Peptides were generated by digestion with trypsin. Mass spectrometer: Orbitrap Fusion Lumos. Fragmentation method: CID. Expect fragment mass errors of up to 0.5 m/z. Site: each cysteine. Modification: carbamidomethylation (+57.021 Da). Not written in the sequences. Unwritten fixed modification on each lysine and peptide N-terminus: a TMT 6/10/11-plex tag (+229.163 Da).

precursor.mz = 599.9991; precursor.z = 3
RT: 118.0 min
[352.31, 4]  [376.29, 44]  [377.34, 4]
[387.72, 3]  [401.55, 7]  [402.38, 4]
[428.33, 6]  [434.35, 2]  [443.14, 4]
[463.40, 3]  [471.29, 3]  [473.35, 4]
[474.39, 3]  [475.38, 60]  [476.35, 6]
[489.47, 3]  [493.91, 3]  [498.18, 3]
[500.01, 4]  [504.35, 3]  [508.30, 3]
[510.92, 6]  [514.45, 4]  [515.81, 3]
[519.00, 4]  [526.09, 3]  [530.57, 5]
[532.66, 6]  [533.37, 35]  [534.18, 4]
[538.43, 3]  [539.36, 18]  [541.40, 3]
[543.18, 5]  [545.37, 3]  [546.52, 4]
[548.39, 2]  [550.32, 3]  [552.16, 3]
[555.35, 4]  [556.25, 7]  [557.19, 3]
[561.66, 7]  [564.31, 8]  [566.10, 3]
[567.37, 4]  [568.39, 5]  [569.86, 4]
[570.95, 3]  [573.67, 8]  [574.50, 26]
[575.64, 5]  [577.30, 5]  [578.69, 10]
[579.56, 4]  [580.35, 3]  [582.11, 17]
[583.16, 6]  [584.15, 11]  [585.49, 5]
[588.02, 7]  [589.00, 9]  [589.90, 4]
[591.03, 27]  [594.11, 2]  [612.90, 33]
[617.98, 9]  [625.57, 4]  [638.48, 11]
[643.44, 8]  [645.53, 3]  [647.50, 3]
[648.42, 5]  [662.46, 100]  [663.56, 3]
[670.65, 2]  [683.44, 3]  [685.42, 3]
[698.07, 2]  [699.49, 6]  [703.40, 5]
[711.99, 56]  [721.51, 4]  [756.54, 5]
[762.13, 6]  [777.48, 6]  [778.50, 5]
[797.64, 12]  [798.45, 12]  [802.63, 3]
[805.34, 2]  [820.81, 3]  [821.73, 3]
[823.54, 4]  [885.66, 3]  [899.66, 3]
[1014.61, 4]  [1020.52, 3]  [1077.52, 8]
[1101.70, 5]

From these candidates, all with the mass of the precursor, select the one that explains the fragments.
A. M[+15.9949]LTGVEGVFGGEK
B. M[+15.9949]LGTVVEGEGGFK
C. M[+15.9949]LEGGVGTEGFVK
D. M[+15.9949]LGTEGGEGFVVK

M[+15.9949]LGTEGGEGFVVK, candidate D. Matched fragment ions of the b and y series: 6 for A, 8 for B, 6 for C and 10 for D.

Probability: 0.99
Peak assignments:
376.29,y1
475.38,y2
476.35,y2 13C
539.36,b9 2+
574.50,y3
575.64,y3 13C
612.90,b10 2+
648.42,b4
662.46,b11 2+
721.51,y4
777.48,b5
1020.52,b8
1077.52,b9